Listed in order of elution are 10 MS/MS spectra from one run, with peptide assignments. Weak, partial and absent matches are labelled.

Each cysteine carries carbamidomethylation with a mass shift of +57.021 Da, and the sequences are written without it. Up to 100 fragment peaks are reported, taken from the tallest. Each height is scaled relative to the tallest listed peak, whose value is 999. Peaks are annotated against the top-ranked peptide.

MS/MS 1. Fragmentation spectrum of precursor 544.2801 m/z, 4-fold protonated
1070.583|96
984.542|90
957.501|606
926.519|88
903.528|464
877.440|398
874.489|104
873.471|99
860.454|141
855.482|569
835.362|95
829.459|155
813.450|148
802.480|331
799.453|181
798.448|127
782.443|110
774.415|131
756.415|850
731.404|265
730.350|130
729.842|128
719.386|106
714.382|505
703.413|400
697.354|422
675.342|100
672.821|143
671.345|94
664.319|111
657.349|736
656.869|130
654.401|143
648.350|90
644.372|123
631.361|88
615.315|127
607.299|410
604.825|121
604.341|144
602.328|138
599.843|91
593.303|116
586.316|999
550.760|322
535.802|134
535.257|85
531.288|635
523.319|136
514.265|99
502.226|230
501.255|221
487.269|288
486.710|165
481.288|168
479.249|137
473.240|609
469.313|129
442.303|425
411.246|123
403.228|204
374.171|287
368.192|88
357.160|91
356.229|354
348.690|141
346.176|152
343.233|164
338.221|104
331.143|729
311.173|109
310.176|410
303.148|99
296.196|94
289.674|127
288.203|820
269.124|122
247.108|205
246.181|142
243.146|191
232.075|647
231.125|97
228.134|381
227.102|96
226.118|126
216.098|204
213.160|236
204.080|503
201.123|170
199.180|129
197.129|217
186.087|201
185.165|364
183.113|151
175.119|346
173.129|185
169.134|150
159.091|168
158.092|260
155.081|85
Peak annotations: 246.18: y(2) +VK, 173.13: y(3)(2+) +V, 442.30: y(4) +P, 602.33: y(5) +C, 829.46: y(7) +NL, 550.76: b(9)(2+), 607.30: b(10)(2+) +I, 672.82: b(11)(2+) +M, 729.84: b(12)(2+) +N, 730.35: b(12)(2+) iso1
Putative peptide: KHATFRDEDIMNLCPVVK via the M+1 peak, 0.90

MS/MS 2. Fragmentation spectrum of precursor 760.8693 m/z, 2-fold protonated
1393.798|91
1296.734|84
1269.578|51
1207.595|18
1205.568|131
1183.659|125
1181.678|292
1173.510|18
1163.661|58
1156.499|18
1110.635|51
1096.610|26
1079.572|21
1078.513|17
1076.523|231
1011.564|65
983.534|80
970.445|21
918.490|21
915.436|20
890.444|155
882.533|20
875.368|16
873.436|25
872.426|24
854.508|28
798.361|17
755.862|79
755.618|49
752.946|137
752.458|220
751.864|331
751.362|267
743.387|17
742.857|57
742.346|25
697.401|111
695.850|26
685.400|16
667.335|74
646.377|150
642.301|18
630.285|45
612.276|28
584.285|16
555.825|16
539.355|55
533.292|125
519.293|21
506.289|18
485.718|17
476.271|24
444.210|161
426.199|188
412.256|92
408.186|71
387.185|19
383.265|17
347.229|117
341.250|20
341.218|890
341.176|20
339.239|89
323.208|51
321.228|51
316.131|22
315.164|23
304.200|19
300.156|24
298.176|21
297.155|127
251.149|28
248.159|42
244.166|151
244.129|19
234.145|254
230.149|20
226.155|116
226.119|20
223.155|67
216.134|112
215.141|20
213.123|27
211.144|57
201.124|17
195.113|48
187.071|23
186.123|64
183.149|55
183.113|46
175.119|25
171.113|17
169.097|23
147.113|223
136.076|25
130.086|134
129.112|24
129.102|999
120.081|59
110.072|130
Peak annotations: 147.11: y(1) +K, 234.15: y(2) +S, 347.23: y(3) +L, 476.27: y(4) +E, 533.29: y(5) +G, 646.38: y(6) +L, 890.44: y(8) +ED, 1076.52: y(9) +W, 1205.57: y(10) +E, 667.34: y(11)(2+) +K, 695.85: y(12)(2+) +G, 187.07: b(2) +EG, 315.16: b(3) +K, 444.21: b(4) +E, 630.29: b(5) +W, 1173.51: b(10), 129.10: y(1)-18, 130.09: y(1)-17, 216.13: y(2)-18, 743.39: y(7)-18, 297.16: b(3)-18, 426.20: b(4)-18, 612.28: b(5)-18, 751.36: p-18(2+), 300.16: int LGE, 387.19: int GELS, 751.86: p-18(2+) iso1
Putative peptide: EGKEWEDLGELSK via the M+1 peak, 0.99

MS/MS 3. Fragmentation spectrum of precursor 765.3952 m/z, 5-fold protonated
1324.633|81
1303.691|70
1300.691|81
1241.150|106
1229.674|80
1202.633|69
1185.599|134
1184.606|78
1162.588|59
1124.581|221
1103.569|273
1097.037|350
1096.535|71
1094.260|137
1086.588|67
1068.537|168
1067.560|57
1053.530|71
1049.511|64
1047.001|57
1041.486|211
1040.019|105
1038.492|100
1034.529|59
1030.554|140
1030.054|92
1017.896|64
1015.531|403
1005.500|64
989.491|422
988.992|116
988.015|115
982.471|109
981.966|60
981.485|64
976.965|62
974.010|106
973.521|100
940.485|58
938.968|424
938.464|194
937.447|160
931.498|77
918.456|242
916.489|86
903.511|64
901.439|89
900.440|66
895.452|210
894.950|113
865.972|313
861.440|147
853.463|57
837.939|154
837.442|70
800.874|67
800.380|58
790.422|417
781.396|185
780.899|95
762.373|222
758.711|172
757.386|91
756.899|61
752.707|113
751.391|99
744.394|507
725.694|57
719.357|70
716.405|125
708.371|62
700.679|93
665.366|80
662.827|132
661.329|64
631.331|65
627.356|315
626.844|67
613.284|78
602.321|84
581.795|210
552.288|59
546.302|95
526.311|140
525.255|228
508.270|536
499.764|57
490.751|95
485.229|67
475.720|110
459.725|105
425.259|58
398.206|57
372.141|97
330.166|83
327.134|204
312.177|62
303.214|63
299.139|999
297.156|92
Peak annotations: 312.18: y(2) +HR, 425.26: y(3) +L, 526.31: y(4) +T, 627.36: y(5) +T, 790.42: y(6) +Y, 1015.53: y(8) +PQ, 508.27: y(8)(2+), 1300.69: y(11) +TAI, 865.97: y(15)(2+), 916.49: y(16)(2+) +T, 973.52: y(17)(2+) +N, 1030.05: y(18)(2+) +L, 1086.59: y(19)(2+) +I, 327.13: b(2) +YY, 938.97: b(16)(2+), 901.44: y(7)-17, 499.76: y(8)-17(2+), 299.14: a(2), 485.23: int CAPR, 1030.55: y(18)(2+) iso1
Putative peptide: YYSENDCAPRPVVVILNTPPHVTAIPQYTTLHR via the M+1 peak, 0.75 / YYSENDCAPRPVVVILN[Deamidated]TPPHVTAIPQYTTLHR, 0.10 / other, 0.15
Deamidation and a 13C precursor both add about 1 Da.

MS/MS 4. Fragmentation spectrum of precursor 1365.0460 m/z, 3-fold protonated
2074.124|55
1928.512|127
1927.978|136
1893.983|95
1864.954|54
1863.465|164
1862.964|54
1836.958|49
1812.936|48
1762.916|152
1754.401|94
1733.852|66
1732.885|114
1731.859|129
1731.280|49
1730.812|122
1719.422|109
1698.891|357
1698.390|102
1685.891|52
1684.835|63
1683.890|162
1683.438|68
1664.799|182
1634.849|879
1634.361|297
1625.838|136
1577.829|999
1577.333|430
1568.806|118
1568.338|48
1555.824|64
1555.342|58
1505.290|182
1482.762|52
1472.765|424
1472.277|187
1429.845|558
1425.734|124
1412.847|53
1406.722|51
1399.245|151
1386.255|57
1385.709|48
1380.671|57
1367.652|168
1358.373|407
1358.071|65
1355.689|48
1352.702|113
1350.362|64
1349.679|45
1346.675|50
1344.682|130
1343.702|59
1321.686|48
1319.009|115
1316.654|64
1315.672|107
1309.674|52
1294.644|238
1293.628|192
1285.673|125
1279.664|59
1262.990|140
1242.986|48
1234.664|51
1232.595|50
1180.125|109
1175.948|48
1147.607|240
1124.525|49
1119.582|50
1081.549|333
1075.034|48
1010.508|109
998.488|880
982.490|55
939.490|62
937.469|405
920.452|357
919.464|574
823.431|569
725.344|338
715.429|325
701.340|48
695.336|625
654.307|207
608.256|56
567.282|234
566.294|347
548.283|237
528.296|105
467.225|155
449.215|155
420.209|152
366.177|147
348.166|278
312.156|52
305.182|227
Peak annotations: 305.18: y(3) +ASK, 420.21: y(4) +D, 567.28: y(5) +F, 654.31: y(6) +S, 725.34: y(7) +A, 982.49: y(10) +SAV, 1081.55: y(11) +V, 1293.63: y(13) +PD, 1406.72: y(14) +L, 1634.85: y(16) +EV, 1731.86: y(17) +P, 1344.68: y(25)(2+), 1472.28: y(28)(2+) +PSA, 1577.33: y(30)(2+) +PL, 1634.36: y(31)(2+) +N, 1698.39: y(32)(2+) +K, 1762.92: y(33)(2+) +E, 1862.96: y(35)(2+) +TV, 366.18: b(3) +HVE, 467.23: b(4) +T, 566.29: b(5) +V, 695.34: b(6) +E, 348.17: b(6)(2+), 823.43: b(7) +K, 937.47: b(8) +N, 1147.61: b(10) +PL, 1685.89: b(16), 1180.13: b(21)(2+), 1399.25: b(25)(2+), 1505.29: b(27)(2+) +PD, 1568.34: y(30)-18(2+), 1568.81: y(30)-17(2+), 1625.84: y(31)-17(2+), 1754.40: y(33)-17(2+), 449.22: b(4)-18, 548.28: b(5)-18, 919.46: b(8)-18, 920.45: b(8)-17, 1385.71: b(13)-17, 1555.82: b(15)-17, 1358.37: p-17(3+), 312.16: int PDV, 1577.83: y(30)(2+) iso1, 1698.89: y(32)(2+) iso1, 1863.47: y(35)(2+) iso1
Putative peptide: HVETVEKNPLPSAAVLKEEMRPEVLPDVSAVASFDASK via the M+3 peak, 0.99

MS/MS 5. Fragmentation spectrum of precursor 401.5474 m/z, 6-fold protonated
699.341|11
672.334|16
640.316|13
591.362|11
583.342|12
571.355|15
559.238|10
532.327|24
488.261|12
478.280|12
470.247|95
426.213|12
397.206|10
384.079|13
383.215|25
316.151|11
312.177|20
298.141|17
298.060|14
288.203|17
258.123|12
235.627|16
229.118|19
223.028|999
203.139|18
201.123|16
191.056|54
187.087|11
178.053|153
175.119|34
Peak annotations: none made
Putative peptide: unknown

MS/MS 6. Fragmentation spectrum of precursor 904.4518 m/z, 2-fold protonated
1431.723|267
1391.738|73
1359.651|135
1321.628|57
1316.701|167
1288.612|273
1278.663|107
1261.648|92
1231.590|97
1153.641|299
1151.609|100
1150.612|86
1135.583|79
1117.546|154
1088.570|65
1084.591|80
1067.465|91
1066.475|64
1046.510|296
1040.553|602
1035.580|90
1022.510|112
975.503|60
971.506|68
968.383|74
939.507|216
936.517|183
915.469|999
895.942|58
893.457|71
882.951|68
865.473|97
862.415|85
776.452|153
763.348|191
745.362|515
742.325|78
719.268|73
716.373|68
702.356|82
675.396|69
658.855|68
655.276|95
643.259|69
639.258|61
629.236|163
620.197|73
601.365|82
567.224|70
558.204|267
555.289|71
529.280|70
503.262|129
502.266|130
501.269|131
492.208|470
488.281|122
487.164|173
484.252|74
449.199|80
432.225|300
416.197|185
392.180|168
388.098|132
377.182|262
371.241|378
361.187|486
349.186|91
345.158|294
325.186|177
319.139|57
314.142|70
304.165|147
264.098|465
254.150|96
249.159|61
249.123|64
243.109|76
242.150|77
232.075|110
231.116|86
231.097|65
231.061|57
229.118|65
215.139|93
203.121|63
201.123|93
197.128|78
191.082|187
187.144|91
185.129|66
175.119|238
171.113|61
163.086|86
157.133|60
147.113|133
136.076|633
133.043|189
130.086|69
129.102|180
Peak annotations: 175.12: y(1) +R, 675.40: y(5), 776.45: y(6) +T, 939.51: y(7) +Y, 1040.55: y(8) +T, 1153.64: y(9) +I, 1316.70: y(10) +Y, 658.86: y(10)(2+), 1431.72: y(11) +D, 716.37: y(11)(2+), 264.10: b(2) +[Carbamyl]-GY, 377.18: b(3) +I, 492.21: b(4) +D, 655.28: b(5) +Y, 349.19: a(3), 895.94: p-17(2+), 392.18: int YID, 136.08: imm. Y
Putative peptide: [Carbamyl]-GYIDYITYTQMLKR, 0.85 / other, 0.15

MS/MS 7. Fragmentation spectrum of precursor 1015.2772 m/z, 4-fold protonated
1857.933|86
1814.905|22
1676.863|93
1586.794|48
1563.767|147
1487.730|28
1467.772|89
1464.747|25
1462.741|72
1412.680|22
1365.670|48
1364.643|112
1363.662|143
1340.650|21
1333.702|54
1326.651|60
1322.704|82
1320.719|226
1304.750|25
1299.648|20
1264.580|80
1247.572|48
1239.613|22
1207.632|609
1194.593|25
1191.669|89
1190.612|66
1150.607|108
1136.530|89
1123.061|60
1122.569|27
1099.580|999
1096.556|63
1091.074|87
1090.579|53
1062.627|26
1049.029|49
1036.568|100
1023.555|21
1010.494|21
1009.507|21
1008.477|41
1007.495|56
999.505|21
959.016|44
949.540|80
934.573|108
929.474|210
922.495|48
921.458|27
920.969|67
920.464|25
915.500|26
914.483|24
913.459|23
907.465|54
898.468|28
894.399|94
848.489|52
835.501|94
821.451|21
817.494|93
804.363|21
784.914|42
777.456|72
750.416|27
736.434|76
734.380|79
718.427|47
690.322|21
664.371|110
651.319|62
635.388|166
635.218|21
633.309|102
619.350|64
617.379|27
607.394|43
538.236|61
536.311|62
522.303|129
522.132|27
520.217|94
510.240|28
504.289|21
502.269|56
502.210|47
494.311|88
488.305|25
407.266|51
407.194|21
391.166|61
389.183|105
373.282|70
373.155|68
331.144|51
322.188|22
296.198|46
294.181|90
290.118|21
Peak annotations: 750.42: y(7), 821.45: y(8) +A, 922.50: y(9) +T, 1023.56: y(10) +T, 1239.61: y(12) +SE, 1326.65: y(13) +S, 1190.61: y(23)(2+), 1340.65: y(25)(2+) +NW, 1194.59: y(33)(3+), 999.51: b(17)(2+), 1049.03: b(18)(2+) +V, 1122.57: b(19)(2+) +F, 1299.65: b(23)-18(2+), 1123.06: b(19)(2+) iso1
Putative peptide: RPYGVPLVMQSFNWQHGVFLATSLSSETTAAAEFKGK via the M+3 peak, 0.90

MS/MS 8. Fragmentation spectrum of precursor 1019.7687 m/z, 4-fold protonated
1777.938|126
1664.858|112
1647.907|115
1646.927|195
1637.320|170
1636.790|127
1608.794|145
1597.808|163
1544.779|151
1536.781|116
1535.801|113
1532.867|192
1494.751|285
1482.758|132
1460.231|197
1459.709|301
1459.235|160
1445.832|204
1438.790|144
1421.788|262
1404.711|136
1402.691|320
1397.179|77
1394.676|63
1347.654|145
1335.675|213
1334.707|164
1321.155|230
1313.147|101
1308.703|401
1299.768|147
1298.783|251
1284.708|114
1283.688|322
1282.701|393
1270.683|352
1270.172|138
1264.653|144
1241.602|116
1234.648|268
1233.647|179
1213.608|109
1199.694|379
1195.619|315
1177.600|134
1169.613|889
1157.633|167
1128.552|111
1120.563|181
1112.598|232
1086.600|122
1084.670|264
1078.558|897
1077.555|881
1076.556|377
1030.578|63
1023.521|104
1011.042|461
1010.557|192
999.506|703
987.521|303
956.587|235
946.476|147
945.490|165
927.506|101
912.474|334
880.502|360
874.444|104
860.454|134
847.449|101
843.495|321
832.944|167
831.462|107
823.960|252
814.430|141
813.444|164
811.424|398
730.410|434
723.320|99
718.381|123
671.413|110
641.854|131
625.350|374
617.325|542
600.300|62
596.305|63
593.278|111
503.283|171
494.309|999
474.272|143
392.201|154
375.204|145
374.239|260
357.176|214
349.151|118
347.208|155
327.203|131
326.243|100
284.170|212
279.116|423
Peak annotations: 284.17: y(2) +HK, 494.31: y(4) +PL, 625.35: y(5) +M, 811.42: y(6) +W, 912.47: y(7) +T, 999.51: y(8) +S, 1112.60: y(9) +L, 1169.61: y(10) +G, 1282.70: y(11) +I, 641.85: y(11)(2+), 1438.79: y(13) +GV, 596.31: y(16)(3+) +NYA, 718.38: y(19)(3+) +TQH, 1120.56: y(20)(2+) +S, 1213.61: y(21)(2+) +W, 1321.16: y(23)(2+) +NT, 1402.69: y(24)(2+) +Y, 1459.24: y(25)(2+) +L, 1494.75: y(26)(2+) +A, 1636.79: y(30)(2+), 326.24: b(3) +IVI, 987.52: b(11), 1086.60: b(12) +V, 1157.63: b(13) +A, 1421.79: y(13)-17, 327.20: int VIGG, 349.15: int NYA, 375.20: int IGGF
Putative peptide: IVIGGFSQGGAVALYNTWSTQHNYAGVIGLSTWMPLHK via the M+2 peak, 0.60 / IVIGGFSQGGAVALYN[Deamidated]TWSTQHNYAGVIGLSTWMPLHK via the M+1 peak, 0.35
Deamidation and a 13C precursor both add about 1 Da.

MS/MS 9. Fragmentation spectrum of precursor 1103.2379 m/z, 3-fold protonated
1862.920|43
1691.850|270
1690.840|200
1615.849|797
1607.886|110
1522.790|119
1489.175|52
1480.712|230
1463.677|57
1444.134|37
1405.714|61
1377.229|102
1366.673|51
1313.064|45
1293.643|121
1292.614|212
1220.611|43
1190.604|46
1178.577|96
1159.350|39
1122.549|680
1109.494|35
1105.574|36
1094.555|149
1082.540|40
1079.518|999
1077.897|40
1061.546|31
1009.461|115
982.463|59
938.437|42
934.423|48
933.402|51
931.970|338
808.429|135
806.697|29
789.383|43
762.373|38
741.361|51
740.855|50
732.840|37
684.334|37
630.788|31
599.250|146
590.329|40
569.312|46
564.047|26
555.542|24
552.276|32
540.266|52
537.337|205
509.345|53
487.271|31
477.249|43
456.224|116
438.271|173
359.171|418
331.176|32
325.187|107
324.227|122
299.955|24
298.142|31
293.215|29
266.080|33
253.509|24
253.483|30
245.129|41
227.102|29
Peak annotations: 477.25: y(4), 590.33: y(5) +L, 762.37: y(7) +GD, 982.46: y(9) +GY, 1079.52: y(10) +P, 540.27: y(10)(2+), 1178.58: y(11) +V, 1292.61: y(12) +N, 1405.71: y(13) +I, 1615.85: y(15) +PI, 808.43: y(15)(2+), 938.44: b(8), 1009.46: b(9) +A, 1122.55: b(10) +L, 1366.67: b(12) +PF, 1480.71: b(13) +N, 740.86: b(13)(2+), 789.38: b(14)(2+) +P, 1690.84: b(15) +I, 331.18: b(3)-18, 1463.68: b(13)-17, 1105.57: b(20)-17(2+), 1094.56: a(10), 245.13: int PF, 324.23: int IPI, 325.19: int NPI, 359.17: int PFN, 438.27: int PIIN, 456.22: int PFNP, 537.34: int PIINV, 569.31: int PFNPI, 741.36: b(13)(2+) iso1, 1691.85: b(15) iso1
Putative peptide: KYGITDEMALPFNPIPIINVPGYGDLCAVK via the M+2 peak, 0.99

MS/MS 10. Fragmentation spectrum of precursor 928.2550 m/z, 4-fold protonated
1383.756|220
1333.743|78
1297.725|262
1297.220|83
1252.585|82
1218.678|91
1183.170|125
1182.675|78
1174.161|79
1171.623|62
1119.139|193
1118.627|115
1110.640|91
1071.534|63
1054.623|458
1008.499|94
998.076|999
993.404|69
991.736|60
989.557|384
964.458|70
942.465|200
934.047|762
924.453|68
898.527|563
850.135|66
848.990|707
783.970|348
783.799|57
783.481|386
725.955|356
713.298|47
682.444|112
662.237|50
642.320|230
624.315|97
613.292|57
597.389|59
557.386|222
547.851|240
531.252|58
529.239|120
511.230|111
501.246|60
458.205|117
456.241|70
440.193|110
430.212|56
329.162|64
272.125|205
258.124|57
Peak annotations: 557.39: y(4), 547.85: y(9)(2+), 597.39: y(10)(2+) +V, 682.44: y(12)(2+) +GL, 725.96: y(13)(2+) +S, 783.48: y(14)(2+) +D, 848.99: y(15)(2+) +M, 898.53: y(16)(2+) +V, 934.05: y(17)(2+) +A, 998.08: y(18)(2+) +Q, 1054.62: y(19)(2+) +I, 1119.14: y(20)(2+) +Q[Deamidated], 1183.17: y(21)(2+) +Q, 1218.68: y(22)(2+) +A, 1297.73: y(24)(2+) +GT, 1383.76: y(26)(2+) +TA, 272.13: b(3) +EAA, 458.21: b(4) +W, 529.24: b(5) +A, 642.32: b(6) +I, 942.47: b(9) +SNV, 989.56: y(18)-17(2+), 1110.64: y(20)-17(2+), 1174.16: y(21)-18(2+), 440.19: b(4)-18, 511.23: b(5)-18, 624.32: b(6)-18, 924.45: b(9)-18, 430.21: a(4), 501.25: a(5), 258.12: int AW, 329.16: int AAW
Putative peptide: EAAWAISNVTAGTAQQ[Deamidated]IQAVMDSGLVPLIVDILRR via the M+2 peak, 0.75 / EAAWAISNVTAGTAQ[Deamidated]QIQAVMDSGLVPLIVDILRR via the M+2 peak, 0.10 / other, 0.15

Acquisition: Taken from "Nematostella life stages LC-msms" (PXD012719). Species: Nematostella vectensis. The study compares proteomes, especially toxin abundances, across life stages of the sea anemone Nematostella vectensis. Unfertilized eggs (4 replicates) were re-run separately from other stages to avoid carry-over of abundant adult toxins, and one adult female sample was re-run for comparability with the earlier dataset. Proteins were digested with trypsin. Spectra were acquired by HCD fragmentation; the instrument was Q Exactive.